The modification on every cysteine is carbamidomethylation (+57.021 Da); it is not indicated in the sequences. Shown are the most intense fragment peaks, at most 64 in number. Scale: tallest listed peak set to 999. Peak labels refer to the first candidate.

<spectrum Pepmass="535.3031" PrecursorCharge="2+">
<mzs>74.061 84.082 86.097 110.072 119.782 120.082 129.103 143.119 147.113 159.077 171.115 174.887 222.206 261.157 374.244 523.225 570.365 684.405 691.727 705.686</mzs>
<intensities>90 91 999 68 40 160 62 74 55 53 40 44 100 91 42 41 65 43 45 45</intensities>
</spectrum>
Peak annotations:
147.113,y1
261.157,y3
374.244,y4
570.365,y6
684.405,y7
159.077,b2
129.103,y1-H2O
74.061,a1
143.119,int(GI-CO)
171.115,int(GI)
84.082,immonium K-NH3
86.097,immonium L/I
Top candidate: TGINNPVLGGK [firm, 99%]
Modified residues: none
Chemical formula: C46H80N14O15
Explained intensity: 76%
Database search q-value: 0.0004
Species: Sordaria macrospora
Stretches of unproven order: T1-G2, I3-N4, P6-V7

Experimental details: The sample under study is from Sordaria macrospora. Sample details: material: mycelium, biotin affinity-enriched proteins; medium: Biomalt maize medium. Protease for the digest: trypsin. Note that the instrument was Q Exactive HF. Fragment m/z values are singly charged equivalents where a charge could be assigned, and as recorded otherwise.